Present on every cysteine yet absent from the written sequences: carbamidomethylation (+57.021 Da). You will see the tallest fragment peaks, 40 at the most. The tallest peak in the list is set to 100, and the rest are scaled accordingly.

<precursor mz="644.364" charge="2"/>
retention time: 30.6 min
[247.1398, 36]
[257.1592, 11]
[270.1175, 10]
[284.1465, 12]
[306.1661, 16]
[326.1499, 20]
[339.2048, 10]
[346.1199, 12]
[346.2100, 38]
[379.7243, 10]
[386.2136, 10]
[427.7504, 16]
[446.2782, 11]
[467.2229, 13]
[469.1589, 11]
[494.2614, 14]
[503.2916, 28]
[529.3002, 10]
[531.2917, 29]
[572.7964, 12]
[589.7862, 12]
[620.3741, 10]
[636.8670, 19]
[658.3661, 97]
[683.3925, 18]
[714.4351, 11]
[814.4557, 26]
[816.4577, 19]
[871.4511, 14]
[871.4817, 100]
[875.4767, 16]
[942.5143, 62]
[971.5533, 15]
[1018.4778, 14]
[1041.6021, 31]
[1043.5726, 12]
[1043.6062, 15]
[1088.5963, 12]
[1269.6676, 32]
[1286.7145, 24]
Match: FVVAGGVAANGAVR
Estimated confidence: 90%
Elemental formula: C57H94N18O16 | Explained intensity: 47% | Cleavages seen: 6 of 13 | Source protein: tRNA N6-adenosine threonylcarbamoyltransferase (tsaD, Q9ABZ9) | Measured neutral mass: 1286.713 Da | Order not shown by the fragments: F1-V2, A8-R14
Fragment annotation: 247.14 is b2; 257.16 is y2-17; 346.21 is b3; 531.29 is b6; 658.37 is y7; 683.39 is b8-18; 814.46 is y9; 871.48 is y10; 942.51 is y11

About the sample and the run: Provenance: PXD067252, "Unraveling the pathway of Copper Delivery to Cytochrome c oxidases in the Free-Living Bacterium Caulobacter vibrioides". Sample origin: Caulobacter vibrioides NA1000. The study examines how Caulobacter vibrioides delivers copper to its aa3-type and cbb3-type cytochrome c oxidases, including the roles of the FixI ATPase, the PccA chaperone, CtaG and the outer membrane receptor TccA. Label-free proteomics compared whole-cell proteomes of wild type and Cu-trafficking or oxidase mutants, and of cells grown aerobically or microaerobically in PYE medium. Sample conditions: strain: NA1000; material: whole cells. Protein cleavage by trypsin. The mass spectrometer was timsTOF Pro.